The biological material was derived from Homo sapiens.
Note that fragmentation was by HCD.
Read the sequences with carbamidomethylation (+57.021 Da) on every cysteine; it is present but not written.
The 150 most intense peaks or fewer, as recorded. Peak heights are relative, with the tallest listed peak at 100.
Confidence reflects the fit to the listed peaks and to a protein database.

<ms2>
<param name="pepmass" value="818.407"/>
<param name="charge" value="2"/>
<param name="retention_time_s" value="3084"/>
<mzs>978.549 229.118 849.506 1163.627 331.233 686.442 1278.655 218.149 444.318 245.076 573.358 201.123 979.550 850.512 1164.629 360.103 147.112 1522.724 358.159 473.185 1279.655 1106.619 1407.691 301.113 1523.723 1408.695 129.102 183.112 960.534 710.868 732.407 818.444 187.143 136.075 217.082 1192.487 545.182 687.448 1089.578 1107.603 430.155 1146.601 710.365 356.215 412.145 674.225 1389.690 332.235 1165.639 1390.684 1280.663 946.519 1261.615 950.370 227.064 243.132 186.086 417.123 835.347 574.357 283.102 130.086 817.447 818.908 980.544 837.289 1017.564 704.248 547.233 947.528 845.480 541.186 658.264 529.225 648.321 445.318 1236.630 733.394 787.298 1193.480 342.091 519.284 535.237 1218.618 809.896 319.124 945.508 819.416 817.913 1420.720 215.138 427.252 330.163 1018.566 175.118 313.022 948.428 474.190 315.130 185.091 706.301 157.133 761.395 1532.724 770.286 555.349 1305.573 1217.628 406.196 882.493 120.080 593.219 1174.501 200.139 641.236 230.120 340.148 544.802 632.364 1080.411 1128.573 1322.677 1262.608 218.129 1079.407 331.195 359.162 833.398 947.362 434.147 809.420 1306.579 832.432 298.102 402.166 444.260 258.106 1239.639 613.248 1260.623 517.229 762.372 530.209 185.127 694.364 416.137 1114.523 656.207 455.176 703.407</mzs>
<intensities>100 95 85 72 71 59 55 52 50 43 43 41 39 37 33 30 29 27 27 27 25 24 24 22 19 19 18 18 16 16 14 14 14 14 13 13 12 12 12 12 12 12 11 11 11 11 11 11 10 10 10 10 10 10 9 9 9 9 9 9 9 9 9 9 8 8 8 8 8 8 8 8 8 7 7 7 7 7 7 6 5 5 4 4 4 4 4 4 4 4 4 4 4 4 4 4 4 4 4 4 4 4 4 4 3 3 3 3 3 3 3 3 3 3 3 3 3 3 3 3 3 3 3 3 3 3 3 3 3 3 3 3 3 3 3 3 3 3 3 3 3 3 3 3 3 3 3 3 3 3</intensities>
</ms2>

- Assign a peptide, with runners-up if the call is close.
  IDEDGQEYLEILAK
Confidence in the match: secure

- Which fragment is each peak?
  978.549 -> y8, 229.118 -> b2, 849.506 -> y7, 1163.627 -> y10, 331.233 -> y3, 686.442 -> y6, 1278.655 -> y11, 218.149 -> y2, 444.318 -> y4, 245.076 -> internal-DE, 573.358 -> y5, 201.123 -> a2, 979.550 -> y8 isotope, 850.512 -> y7 isotope, 1164.629 -> y10 isotope, 360.103 -> internal-DED, 147.112 -> y1, 1522.724 -> y13, 358.159 -> b3, 473.185 -> b4, 1279.655 -> y11 isotope, 1407.691 -> y12, 301.113 -> internal-DGQ, 1523.723 -> y13 isotope, 1408.695 -> y12 isotope, 129.102 -> y1-H2O, 960.534 -> y8-H2O, 136.075 -> imm(Y), 217.082 -> internal-DE-CO, 1192.487 -> b10, 687.448 -> y6 isotope, 1089.578 -> y9-NH3, 430.155 -> internal-EDGQ, 1146.601 -> y10-NH3, 356.215 -> internal-LEI, 1389.690 -> y12-H2O, 332.235 -> y3 isotope, 1165.639 -> y10 2nd isotope, 1390.684 -> y12-H2O isotope, 1280.663 -> y11 2nd isotope, 1261.615 -> y11-NH3, 950.370 -> b8, 227.064 -> internal-DE-H2O, 243.132 -> internal-LE, 186.086 -> internal-GQ, 417.123 -> internal-DEDG, 574.357 -> y5 isotope, 130.086 -> y1-NH3, 658.264 -> b6, 445.318 -> y4 isotope, 1193.480 -> b10 isotope, 342.091 -> internal-DED-H2O, 535.237 -> internal-EYLE, 809.896 -> prec-NH3++, 215.138 -> internal-LE-CO, 427.252 -> internal-EILA, 330.163 -> a3, 474.190 -> b4 isotope, 315.130 -> internal-GQE, 157.133 -> internal-LA-CO, 770.286 -> b7-NH3, 555.349 -> y5-H2O, 1305.573 -> b11, 406.196 -> internal-EYL, 200.139 -> y2-H2O, 641.236 -> b6-NH3, 230.120 -> b2 isotope, 340.148 -> b3-H2O, 544.802 -> y9-H2O++, 1262.608 -> y11-NH3 isotope, 359.162 -> b3 isotope, 1306.579 -> b11 isotope, 258.106 -> internal-QE, 530.209 -> b5, 185.127 -> internal-LA, 455.176 -> b4-H2O

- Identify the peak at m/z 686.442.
  That's y6 at m/z 686.442, in other words the last 6 residues (LEILAK), charge 1+.